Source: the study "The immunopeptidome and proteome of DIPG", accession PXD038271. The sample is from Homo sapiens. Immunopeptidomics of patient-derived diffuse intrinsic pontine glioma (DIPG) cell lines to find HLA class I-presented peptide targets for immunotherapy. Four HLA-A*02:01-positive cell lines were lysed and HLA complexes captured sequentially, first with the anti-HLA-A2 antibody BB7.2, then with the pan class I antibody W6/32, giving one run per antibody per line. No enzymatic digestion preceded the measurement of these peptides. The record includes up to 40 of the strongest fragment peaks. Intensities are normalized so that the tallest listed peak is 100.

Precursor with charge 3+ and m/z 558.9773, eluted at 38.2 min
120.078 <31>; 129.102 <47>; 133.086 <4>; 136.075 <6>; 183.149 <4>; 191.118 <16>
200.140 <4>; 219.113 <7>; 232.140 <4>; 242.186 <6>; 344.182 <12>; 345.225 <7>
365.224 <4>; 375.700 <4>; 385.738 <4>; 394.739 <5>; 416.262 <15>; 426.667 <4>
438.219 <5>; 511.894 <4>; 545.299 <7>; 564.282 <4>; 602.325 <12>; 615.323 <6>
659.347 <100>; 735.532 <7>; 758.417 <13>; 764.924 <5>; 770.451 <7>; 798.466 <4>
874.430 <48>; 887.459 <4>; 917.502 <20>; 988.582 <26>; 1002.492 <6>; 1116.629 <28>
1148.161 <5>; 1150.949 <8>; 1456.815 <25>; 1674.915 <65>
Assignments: [(191.118, "a2"), (200.140, "int(AK)"), (219.113, "b2"), (232.140, "y2"), (345.225, "y3"), (385.738, "b7-H2O++"), (394.739, "b7++"), (416.262, "y4"), (545.299, "y5"), (602.325, "y6"), (615.323, "y12++"), (659.347, "y7"), (758.417, "y8"), (770.451, "b7-H2O"), (887.459, "y9"), (917.502, "b8"), (1002.492, "y10"), (1456.815, "y14"), (1674.915, "parent")]
Match: FAKVKVDEVGGEALGR
Certainty: very high
Elemental formula: C74H123N21O23; Precursor error: +0.0 ppm; Backbone bonds with an ion: 11 of 15; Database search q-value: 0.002